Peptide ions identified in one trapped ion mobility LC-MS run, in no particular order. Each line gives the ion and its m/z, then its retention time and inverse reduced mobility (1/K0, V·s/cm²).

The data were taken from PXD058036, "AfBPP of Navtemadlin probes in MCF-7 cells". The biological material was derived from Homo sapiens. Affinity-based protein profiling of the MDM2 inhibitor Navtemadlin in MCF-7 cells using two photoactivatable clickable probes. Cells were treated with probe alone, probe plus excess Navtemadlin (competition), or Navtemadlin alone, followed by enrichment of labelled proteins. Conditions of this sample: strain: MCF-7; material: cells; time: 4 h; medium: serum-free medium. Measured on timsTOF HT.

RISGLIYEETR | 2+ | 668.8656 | 8.6 min | 0.970
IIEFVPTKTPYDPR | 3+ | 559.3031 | 12.0 min | 0.859
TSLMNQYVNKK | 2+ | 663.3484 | 7.1 min | 0.977
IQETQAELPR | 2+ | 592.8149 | 6.7 min | 0.893